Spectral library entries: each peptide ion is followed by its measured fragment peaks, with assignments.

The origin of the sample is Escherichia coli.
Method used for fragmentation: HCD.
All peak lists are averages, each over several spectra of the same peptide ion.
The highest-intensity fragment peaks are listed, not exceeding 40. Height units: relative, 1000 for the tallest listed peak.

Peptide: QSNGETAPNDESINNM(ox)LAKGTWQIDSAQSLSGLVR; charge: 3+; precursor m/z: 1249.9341
1530.749 / 1000 y28^2+,
1244.257 / 890 parent-NH3^3+,
653.252 / 460,
1017.568 / 432 y10,
1132.593 / 430 y11,
582.215 / 424,
1243.925 / 351 parent-H2O^3+,
303.433 / 335,
1498.751 / 302 y28-CH4SO^2+,
670.279 / 288 b7-H2O,
671.268 / 279 b7-NH3,
370.135 / 265 b4-NH3,
1617.288 / 265 y30^2+ isotope,
600.225 / 257 b6-NH3,
1222.927 / 255,
688.289 / 248 b7,
1245.648 / 243,
499.177 / 210 b5-NH3,
1203.116 / 210 y22^2+,
531.325 / 207 y5,
923.495 / 196 y17^2+,
731.442 / 196 y7,
516.206 / 193 b5,
175.119 / 191 y1,
1238.258 / 172,
1566.271 / 169 y29^2+,
216.098 / 155 b2,
859.496 / 154 y8,
583.208 / 153,
959.011 / 151 y18^2+,
1246.677 / 149,
1373.733 / 148 y13,
498.194 / 144 b5-H2O,
1303.163 / 140 y24^2+,
1367.691 / 134 y25^2+,
482.154 / 128,
1616.793 / 123 y30^2+,
456.173 / 123 internal PNDE,
1232.571 / 122,
565.194 / 122
Match probability: 99%